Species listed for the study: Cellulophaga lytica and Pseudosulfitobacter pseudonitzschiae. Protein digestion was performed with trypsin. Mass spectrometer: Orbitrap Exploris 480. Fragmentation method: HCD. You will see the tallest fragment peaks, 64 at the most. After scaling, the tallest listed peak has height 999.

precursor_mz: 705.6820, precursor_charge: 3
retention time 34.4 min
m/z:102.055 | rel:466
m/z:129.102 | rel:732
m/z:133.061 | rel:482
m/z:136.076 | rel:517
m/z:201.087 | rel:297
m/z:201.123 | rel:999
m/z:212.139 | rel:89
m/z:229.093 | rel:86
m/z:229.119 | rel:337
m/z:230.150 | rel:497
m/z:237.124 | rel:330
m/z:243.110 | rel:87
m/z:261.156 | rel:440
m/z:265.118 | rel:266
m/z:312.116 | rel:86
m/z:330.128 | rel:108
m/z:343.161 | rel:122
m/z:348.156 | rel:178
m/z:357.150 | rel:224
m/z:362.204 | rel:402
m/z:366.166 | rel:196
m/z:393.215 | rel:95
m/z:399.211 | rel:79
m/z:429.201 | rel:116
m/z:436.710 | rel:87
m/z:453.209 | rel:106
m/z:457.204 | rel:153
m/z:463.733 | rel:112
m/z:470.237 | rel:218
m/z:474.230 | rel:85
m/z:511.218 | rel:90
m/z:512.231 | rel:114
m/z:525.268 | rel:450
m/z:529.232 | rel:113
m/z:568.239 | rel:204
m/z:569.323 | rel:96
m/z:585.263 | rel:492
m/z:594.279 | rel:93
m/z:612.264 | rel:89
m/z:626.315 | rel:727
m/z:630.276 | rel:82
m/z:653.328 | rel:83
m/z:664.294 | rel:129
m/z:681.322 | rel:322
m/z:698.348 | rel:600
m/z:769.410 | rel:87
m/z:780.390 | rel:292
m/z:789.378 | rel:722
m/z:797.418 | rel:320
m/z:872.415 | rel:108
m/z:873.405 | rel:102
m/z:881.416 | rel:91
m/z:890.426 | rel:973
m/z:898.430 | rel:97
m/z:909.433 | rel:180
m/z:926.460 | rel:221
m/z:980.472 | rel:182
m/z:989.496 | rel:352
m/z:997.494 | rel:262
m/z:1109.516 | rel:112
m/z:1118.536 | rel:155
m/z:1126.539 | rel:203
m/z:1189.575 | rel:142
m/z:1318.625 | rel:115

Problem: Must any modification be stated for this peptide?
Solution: No reportable modification.

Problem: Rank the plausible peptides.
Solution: DINNQLVEAEVTYTYTKN
ID confidence: 0.99

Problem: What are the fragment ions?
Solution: 133.061 (y1 +N), 261.156 (y2 +K), 362.204 (y3 +T), 525.268 (y4 +Y), 626.315 (y5 +T), 789.378 (y6 +Y), 890.426 (y7 +T), 989.496 (y8 +V), 1118.536 (y9 +E), 1189.575 (y10 +A), 1318.625 (y11 +E), 229.119 (b2 +DI), 343.161 (b3 +N), 457.204 (b4 +N), 585.263 (b5 +Q), 698.348 (b6 +L), 797.418 (b7 +V), 926.460 (b8 +E), 997.494 (b9 +A), 1126.539 (b10 +E), 872.415 (y7-H2O), 873.405 (y7-NH3), 436.710 (y7-H2O 2+), 568.239 (b5-NH3), 681.322 (b6-NH3), 780.390 (b7-NH3), 909.433 (b8-NH3), 980.472 (b9-NH3), 1109.516 (b10-NH3), 201.123 (a2), 201.087 (EA internal), 212.139 (TK-H2O internal), 229.093 (NN internal), 230.150 (TK internal), 237.124 (TY-CO internal), 243.110 (NQ internal), 265.118 (TY internal), 330.128 (EAE internal), 348.156 (TYT-H2O internal), 357.150 (NNQ internal), 366.166 (TYT internal), 393.215 (YTK internal), 429.201 (VEAE internal), 470.237 (INNQ internal), 529.232 (TYTY internal), 102.055 (imm. E), 136.076 (imm. Y)

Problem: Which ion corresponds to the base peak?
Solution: m/z 201.123: a2, the first 2 residues (DI), charge 1+, minus CO.

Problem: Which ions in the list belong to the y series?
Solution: y1, y2, y3, y4, y5, y6, y7, y8, y9, y10 and y11.